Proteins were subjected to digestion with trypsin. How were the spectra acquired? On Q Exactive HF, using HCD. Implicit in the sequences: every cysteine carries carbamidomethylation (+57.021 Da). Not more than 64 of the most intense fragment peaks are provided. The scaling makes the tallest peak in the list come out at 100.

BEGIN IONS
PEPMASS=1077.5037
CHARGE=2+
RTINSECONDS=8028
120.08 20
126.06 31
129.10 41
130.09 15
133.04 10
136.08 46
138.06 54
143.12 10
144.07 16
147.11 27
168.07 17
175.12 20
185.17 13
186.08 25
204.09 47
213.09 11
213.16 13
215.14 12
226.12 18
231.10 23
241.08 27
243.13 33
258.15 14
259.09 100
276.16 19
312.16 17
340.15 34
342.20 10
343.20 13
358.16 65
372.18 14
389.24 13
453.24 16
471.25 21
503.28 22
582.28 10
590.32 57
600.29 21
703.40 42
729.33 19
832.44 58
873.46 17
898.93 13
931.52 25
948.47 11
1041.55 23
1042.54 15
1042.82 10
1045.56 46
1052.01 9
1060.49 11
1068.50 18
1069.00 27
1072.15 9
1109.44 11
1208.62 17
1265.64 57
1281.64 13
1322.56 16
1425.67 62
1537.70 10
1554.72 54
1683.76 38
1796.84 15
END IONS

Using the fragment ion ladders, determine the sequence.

The precursor m/z of 1077.5037 at charge 2+ translates to a neutral mass of 2152.993 Da.

y ions in order from the C-terminus, measured from water plus a proton (19.018):
y1 147.11: +128.09 = K
y2 276.16: +129.05 = E
y3 389.24: +113.08 = L/I
y4 503.28: +114.04 = N
y5 590.32: +87.04 = S
y6 703.40: +113.08 = L/I
y7 832.44: +129.04 = E
y8 931.52: +99.08 = V
y9 1045.56: +114.04 = N
y10 1208.62: +163.06 = Y
y11 1265.64: +57.02 = G
y12 1425.67: +160.03 = C(+57.02)
y13 1554.72: +129.05 = E
y14 1683.76: +129.04 = E
y15 1796.84: +113.08 = L/I
Intact peptide (MH+) less the final y ion: 357.16 = a stretch of undetermined residues

b series, N-terminal end first, starting from the mass of a proton (1.007):
b2 259.09: +258.08 = a gap consistent with E + E
b3 358.16: +99.07 = V
b4 471.25: +113.09 = L/I
b5 600.29: +129.04 = E
b6 729.33: +129.04 = E
b ion 1109.44: +380.11 = a stretch of undetermined residues
b ion 1322.56: +213.12 = possibly G + R, or N + V

What the steps support is [gap 258.08]VLEECGYNVELSNLEK; they leave the rest open. I and L are not distinguished.

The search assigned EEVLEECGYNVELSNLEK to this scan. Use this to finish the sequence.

258.08: EE, 258.085 by calculation
Whole peptide: calculated 2152.983 Da, measured 2152.993.

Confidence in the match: 0.99
Annotation: y1-H2O (129.10), y1-NH3 (130.09), C(cam) immonium (133.04), Y immonium (136.08), y1 (147.11), int. VL-CO (185.17), int. VL (213.16), int. LE-CO (215.14), a2 (231.10), b2-H2O (241.08), int. LE (243.13), y2-H2O (258.15), b2 (259.09), y2 (276.16), b3-H2O (340.15), int. EVL (342.20), b3 (358.16), int. LEE (372.18), y3 (389.24), b4-H2O (453.24), b4 (471.25), y4 (503.28), b5-H2O (582.28), y5 (590.32), b5 (600.29), y6 (703.40), b6 (729.33), y7 (832.44), y15^2+ (898.93), y8 (931.52), y16^2+ (948.47), y9 (1045.56), precursor-H2O^2+ (1068.50), precursor-NH3^2+ (1069.00), b9 (1109.44), y10 (1208.62), y11 (1265.64), b11 (1322.56), y12 (1425.67), y13 (1554.72), y14 (1683.76), y15 (1796.84)